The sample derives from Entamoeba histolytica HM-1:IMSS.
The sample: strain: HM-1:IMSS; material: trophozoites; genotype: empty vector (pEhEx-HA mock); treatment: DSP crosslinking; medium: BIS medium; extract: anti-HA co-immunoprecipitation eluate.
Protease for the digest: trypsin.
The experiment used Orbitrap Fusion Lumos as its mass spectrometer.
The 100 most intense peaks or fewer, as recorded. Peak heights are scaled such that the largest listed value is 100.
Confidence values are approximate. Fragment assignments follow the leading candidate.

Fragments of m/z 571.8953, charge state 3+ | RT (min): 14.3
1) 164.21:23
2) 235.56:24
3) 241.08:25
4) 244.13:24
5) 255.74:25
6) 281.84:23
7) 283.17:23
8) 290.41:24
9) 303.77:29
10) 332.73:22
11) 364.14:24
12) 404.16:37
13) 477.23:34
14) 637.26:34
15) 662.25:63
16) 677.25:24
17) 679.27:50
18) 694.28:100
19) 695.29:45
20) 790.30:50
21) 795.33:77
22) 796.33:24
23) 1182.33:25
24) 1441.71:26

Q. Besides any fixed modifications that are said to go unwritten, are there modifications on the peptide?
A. Yes. On the peptide: carbamidomethylation on C3 and carbamidomethylation on C10.

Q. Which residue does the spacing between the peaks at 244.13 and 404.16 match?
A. Peak-to-peak difference 160.03; matches cysteine (C) with carbamidomethylation, residue mass 160.03.

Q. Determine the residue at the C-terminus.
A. K, lysine.

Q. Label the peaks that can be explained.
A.
244.13 b(2)
404.16 b(3)
477.23 y(4)
637.26 y(5)
662.25 b(5)
677.25 y(6)-NH3
694.28 y(6)
695.29 y(6) iso1
790.30 b(6)
795.33 y(7)
796.33 y(7) iso1

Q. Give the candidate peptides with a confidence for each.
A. KDC(cam)EEQETGC(cam)NSEK (confidence 99%)

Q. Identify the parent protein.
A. Gal/GalNAc lectin subunit Igl2 (EHI_065330, C4M6L0), residues 948 to 961; the same sequence is also encoded elsewhere (other genes: 1).

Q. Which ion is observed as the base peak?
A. mz=694.28; ion=y(6); description=the last 6 residues (GCNSEK), charge 1+

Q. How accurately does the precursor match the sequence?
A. That is an error of +1.3 ppm, since the calculated m/z is 571.8945.